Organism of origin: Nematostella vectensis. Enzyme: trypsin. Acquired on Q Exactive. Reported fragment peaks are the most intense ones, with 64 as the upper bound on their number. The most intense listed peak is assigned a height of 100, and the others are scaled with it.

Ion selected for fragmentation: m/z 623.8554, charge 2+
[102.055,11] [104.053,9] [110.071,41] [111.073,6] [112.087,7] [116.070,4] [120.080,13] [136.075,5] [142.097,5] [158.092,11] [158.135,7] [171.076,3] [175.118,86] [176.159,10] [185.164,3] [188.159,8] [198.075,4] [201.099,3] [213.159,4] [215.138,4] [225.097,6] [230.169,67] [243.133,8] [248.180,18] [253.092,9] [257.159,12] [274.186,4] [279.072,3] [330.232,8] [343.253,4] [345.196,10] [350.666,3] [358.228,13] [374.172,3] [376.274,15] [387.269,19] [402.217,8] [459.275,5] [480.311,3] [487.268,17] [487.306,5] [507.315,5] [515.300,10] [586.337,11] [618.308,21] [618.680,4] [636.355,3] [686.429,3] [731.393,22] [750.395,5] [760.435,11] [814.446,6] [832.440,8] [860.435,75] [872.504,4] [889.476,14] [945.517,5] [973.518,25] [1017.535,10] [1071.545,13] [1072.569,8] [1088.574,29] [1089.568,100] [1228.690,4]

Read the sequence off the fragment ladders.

At charge 2+, a precursor m/z of 623.8554 gives a neutral mass of 1245.696 Da.

y ions: C-terminus first, starting mass water plus a proton (19.018):
y1 175.118: +156.100 = R
y2 274.186: +99.068 = V
y3 387.269: +113.083 = L/I
y? 760.435: +373.166 = residues not identified by this step
y? 889.476: +129.041 = E
From the final y ion to the whole peptide (MH+): 357.23 = Q with the terminal +229.16

b ladder (N-terminus first), start = proton (1.007):
b1 358.228: +357.221 = Q with the terminal +229.16
b2 487.268: +129.040 = E
b3 618.308: +131.040 = M
b4 731.393: +113.085 = L/I
b5 860.435: +129.042 = E
b6 973.518: +113.083 = L/I
The gap from the last b ion to the whole peptide (MH+, less water) is 255.17, which corresponds to a mass that would fit R + V

Match = [TMT6plex]-QEMLEIVR, mass (calc.) = 1245.695 Da. The ladders do not distinguish L from I.

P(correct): 0.99
Labelled peaks:
y1: 175.118
b5: 860.435
whole tag: 230.169
b6: 973.518
b4: 731.393
b3: 618.308
y3: 387.269
b2: 487.268
y7: 889.476
b1: 358.228
y2-NH3: 257.159
y1-NH3: 158.092
immonium E: 102.055
y6: 760.435
immonium M: 104.053
a5: 832.440
int(LE): 243.133
a1: 330.232
immonium R-NH3: 112.087
a2: 459.275
a6: 945.517
int(LE-CO): 215.138
y2: 274.186
int(IV): 213.159
int(EML): 374.172
int(IV-CO): 185.164